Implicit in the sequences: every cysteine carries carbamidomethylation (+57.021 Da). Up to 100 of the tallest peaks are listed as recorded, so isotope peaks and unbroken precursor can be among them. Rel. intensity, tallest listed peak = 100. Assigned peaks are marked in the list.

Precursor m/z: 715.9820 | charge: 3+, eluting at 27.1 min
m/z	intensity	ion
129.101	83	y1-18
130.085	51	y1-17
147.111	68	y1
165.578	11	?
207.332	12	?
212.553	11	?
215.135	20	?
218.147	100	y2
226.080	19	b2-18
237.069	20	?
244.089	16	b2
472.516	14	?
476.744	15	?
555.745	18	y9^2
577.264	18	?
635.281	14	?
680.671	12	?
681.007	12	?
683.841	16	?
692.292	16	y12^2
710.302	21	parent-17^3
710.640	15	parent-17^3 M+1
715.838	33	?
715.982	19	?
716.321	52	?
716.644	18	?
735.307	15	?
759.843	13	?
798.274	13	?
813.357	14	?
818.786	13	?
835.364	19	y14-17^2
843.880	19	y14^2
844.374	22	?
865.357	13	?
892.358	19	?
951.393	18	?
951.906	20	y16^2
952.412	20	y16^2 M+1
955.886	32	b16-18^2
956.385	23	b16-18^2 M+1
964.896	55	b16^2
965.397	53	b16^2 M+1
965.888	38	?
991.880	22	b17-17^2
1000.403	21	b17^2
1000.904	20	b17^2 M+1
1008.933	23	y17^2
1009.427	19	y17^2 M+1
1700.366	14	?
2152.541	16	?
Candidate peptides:
1) ENTDFRGTDEEYRDAEAK (highly likely)
Calculated mass: 2144.9247 Da; Precursor mass error: -0.2 ppm; Measured neutral mass: 2144.924 Da; Stretches of unproven order: T3-D4, F5-R6, G7-D9, E10-E16

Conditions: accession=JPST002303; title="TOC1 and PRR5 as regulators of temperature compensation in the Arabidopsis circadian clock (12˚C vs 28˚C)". Sample origin: Arabidopsis thaliana. Proteins were cut into peptides with trypsin. Instrument: Orbitrap Exploris 480, HCD.